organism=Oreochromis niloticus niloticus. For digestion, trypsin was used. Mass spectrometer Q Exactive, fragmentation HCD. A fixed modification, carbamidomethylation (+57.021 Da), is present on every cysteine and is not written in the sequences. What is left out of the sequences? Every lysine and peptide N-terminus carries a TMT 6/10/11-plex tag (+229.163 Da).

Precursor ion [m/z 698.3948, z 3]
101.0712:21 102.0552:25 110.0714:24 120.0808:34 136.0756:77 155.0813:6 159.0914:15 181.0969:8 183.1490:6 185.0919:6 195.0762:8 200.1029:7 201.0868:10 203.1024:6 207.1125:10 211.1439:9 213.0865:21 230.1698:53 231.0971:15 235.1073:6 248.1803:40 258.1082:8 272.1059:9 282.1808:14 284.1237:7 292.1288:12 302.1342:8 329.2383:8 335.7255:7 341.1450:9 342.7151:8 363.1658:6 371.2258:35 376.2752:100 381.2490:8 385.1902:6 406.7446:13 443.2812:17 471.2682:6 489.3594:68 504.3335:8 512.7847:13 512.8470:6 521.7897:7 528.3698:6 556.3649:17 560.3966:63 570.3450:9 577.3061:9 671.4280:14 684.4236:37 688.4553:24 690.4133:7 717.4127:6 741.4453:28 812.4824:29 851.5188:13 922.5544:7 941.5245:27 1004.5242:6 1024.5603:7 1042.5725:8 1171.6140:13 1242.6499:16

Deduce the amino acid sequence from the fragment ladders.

In neutral form, the 3+ precursor at m/z 698.3948 has a mass of 2092.163 Da.

y series (read from the C-terminus; start 19.018, water plus a proton):
y1 376.2752: +357.2574 = K(+229.16)
y2 489.3594: +113.0842 = L/I
y3 560.3966: +71.0372 = A
y4 688.4553: +128.0587 = Q
y5 851.5188: +163.0635 = Y
y6 922.5544: +71.0356 = A
Remainder from the last y ion to MH+: 1170.62 = a gap (residues unknown)

b series from the N-terminal end, starting value H+ (1.007):
b1 329.2383: +328.2310 = V with the terminal +229.16
b2 443.2812: +114.0429 = N
b3 556.3649: +113.0837 = L/I
b4 684.4236: +128.0587 = Q
b5 741.4453: +57.0217 = G
b6 812.4824: +71.0371 = A
b7 941.5245: +129.0421 = E
b8 1042.5725: +101.0480 = T
b9 1171.6140: +129.0415 = E
b10 1242.6499: +71.0359 = A

Result: VNLQGAETEAYQAIK, 2092.157 Da (calculated). The mass differences alone cannot distinguish L from I.

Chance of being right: 99%
Fragment matches:
376.2752,y1
136.0756,Y immonium
489.3594,y2
560.3966,y3
230.1698,whole tag
684.4236,b4
812.4824,b6
741.4453,b5
941.5245,b7
102.0552,E immonium
688.4553,y4
213.0865,internal ET-18
101.0712,Q immonium
443.2812,b2
556.3649,b3
1242.6499,b10
231.0971,internal ET
671.4280,y4-17
851.5188,y5
1171.6140,b9
292.1288,internal YQ
207.1125,internal AY-28
201.0868,internal AE
258.1082,internal GAE
329.2383,b1
302.1342,internal AET
1042.5725,b8
284.1237,internal AET-18
922.5544,y6
1024.5603,b8-18
200.1029,internal QA
235.1073,internal AY
203.1024,internal ET-28
528.3698,a3
363.1658,internal AYQ